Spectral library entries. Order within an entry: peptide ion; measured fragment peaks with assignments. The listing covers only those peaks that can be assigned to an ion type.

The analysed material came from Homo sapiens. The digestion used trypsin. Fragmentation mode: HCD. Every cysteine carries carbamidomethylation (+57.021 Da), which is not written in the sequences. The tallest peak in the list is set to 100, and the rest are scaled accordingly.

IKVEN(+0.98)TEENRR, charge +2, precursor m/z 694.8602
- (112.087 10) = Imm-R-NH3
- (175.119 38) = y1
- (242.186 32) = b2
- (323.244 4) = b3-H2O
- (341.255 21) = b3
- (357.212 5) = int(KVE)
- (402.701 100) = y6²⁺
- (445.262 8) = y3
- (451.705 4) = y7-NH3²⁺
- (460.214 41) = y7²⁺
- (470.298 5) = b4
- (524.736 9) = y8²⁺
- (557.284 4) = y4-NH3
- (574.271 28) = y9²⁺
- (585.324 29) = b5
- (629.311 5) = y10-H2O²⁺
- (629.806 13) = y10-NH3²⁺
- (638.317 22) = y10²⁺
- (685.853 22) = precursor-H2O²⁺
- (686.349 25) = precursor-NH3²⁺
- (703.343 3) = y5
- (787.370 16) = y6-NH3
- (804.395 51) = y6
- (901.414 5) = y7-H2O
- (902.399 11) = y7-NH3
- (919.423 25) = y7
- (1030.461 5) = y8-H2O
- (1031.445 11) = y8-NH3
- (1048.469 8) = y8
- (1129.516 6) = y9-H2O
- (1130.508 22) = y9-NH3
- (1147.528 13) = y9
- (1214.604 6) = b10
Estimated confidence: secure, 99%

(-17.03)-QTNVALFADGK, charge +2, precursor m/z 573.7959
- (120.081 7) = Imm-F
- (129.103 6) = y1-H2O
- (147.113 3) = y1
- (157.134 2) = int(AL-CO)
- (185.093 4) = a2
- (185.129 3) = int(AL)
- (186.124 12) = y2-H2O
- (195.077 6) = b2-H2O
- (204.135 31) = y2
- (213.088 12) = b2
- (214.120 2) = int(NV)
- (219.113 3) = int(FA)
- (233.167 4) = int(LF-CO)
- (261.161 5) = int(LF)
- (301.152 4) = y3-H2O
- (309.120 35) = b3-H2O
- (319.163 25) = y3
- (327.131 57) = b3
- (332.198 7) = int(ALF)
- (334.140 8) = int(FAD)
- (372.189 5) = y4-H2O
- (390.199 33) = y4
- (391.161 1) = int(FADG)
- (398.205 63) = a4
- (403.234 1) = int(ALFA)
- (426.200 61) = b4
- (447.224 2) = int(LFAD)
- (480.208 4) = b5-NH3
- (497.237 33) = b5
- (519.259 6) = y5-H2O
- (537.269 60) = y5
- (610.322 3) = b6
- (650.353 47) = y6
- (703.378 4) = y7-H2O
- (721.390 100) = y7
- (820.465 6) = y8
Estimated confidence: secure, 99%

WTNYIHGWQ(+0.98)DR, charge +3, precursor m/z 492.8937
- (110.072 43) = Imm-H
- (136.076 21) = Imm-Y
- (158.092 3) = y1-NH3
- (159.092 80) = Imm-W
- (175.119 29) = y1
- (195.088 5) = int(HG)
- (198.089 4) = int(TN-H2O)
- (216.097 27) = int(TN)
- (216.114 3) = int(GW-CO)
- (223.155 2) = int(IH-CO)
- (244.108 4) = int(GW)
- (250.119 13) = int(NY-CO)
- (251.150 5) = int(IH)
- (260.139 4) = a2
- (273.119 4) = y2-NH3
- (278.113 8) = int(NY)
- (288.134 4) = b2
- (290.146 21) = y2
- (361.151 1) = int(TNY-H2O)
- (379.161 19) = int(TNY)
- (385.152 5) = b3-NH3
- (391.198 3) = int(NYI)
- (399.685 7) = b6-NH3²⁺
- (400.178 46) = y6²⁺
- (414.213 4) = int(YIH)
- (419.192 10) = y3
- (456.720 8) = y7²⁺
- (487.219 11) = precursor-NH3³⁺
- (510.208 3) = int(HGWQ(+0.98))
- (538.252 10) = y8²⁺
- (548.214 11) = b4-NH3
- (586.760 4) = y9-NH3²⁺
- (595.273 11) = y9²⁺
- (605.267 14) = y4
- (636.792 3) = y10-H2O²⁺
- (637.289 5) = y10-NH3²⁺
- (644.279 3) = y5-H2O
- (645.797 21) = y10²⁺
- (661.304 10) = b5-NH3
- (662.290 100) = y5
- (781.340 2) = y6-H2O
- (782.327 4) = y6-NH3
- (798.364 5) = b6-NH3
- (799.349 80) = y6
- (912.432 19) = y7
- (1075.492 6) = y8
Estimated confidence: secure, 99%

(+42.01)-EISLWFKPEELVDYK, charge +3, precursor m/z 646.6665
- (102.055 11) = Imm-E
- (120.080 18) = Imm-F
- (129.102 45) = y1-H2O
- (130.085 6) = y1-NH3
- (136.075 11) = Imm-Y
- (144.065 22) = a1
- (147.112 18) = y1
- (159.091 37) = Imm-W
- (173.128 12) = int(IS-CO)
- (201.122 6) = int(IS)
- (257.148 73) = a2
- (267.132 8) = b2-H2O
- (276.170 17) = int(FK)
- (285.143 13) = b2
- (306.158 12) = int(WF-CO)
- (310.174 23) = y2
- (334.152 9) = int(WF)
- (354.163 17) = b3-H2O
- (356.143 6) = int(PEE)
- (372.172 8) = b3
- (387.199 13) = int(SLW)
- (425.200 13) = y3
- (496.746 12) = y8²⁺
- (524.266 6) = y4
- (560.796 17) = y9²⁺
- (625.334 4) = y10-H2O²⁺
- (634.327 6) = y10²⁺
- (683.323 13) = int(PEELVD)
- (727.368 33) = y11²⁺
- (766.399 5) = y6
- (783.915 10) = y12²⁺
- (827.428 56) = y13²⁺
- (992.490 100) = y8
- (1120.572 17) = y9
- (1267.643 15) = y10
Estimated confidence: secure, 99%